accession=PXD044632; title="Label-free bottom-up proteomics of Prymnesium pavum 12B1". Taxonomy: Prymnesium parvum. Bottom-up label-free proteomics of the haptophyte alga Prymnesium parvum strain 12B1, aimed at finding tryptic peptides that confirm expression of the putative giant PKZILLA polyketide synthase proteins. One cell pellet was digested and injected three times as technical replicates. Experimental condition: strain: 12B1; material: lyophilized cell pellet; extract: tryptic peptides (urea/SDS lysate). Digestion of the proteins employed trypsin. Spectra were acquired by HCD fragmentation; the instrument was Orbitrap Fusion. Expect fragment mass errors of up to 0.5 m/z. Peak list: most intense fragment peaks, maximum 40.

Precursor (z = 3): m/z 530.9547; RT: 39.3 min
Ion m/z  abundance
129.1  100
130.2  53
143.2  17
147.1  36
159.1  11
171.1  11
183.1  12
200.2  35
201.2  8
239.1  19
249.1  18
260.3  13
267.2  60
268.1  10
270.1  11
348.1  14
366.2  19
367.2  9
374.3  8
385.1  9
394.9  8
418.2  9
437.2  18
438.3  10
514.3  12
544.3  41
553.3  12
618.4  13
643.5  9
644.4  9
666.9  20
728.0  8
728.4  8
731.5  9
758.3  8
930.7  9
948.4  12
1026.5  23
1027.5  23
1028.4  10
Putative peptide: HEVAKPGDNVGLNIK, probability 99%
Modified residues: none; Elemental formula: C69H115N21O22; Mass error: -6.5 ppm; Backbone bonds with an ion: 11 of 14; Protein match: Tr-type G domain-containing protein (AB1Y20_019518, A0AB34JRC3); Protein positions: 319-333
Assignments: y1 = 147.1, y2 = 260.3, y3 = 374.3, y5 = 544.3, y6 = 643.5, y10 = 1026.5, b2 = 267.2, b3 = 366.2, b4 = 437.2, b8++ = 418.2, b9 = 948.4, b11++ = 553.3, y1-H2O = 129.1, b2-H2O = 249.1, b3-H2O = 348.1, b6-H2O = 644.4, a2 = 239.1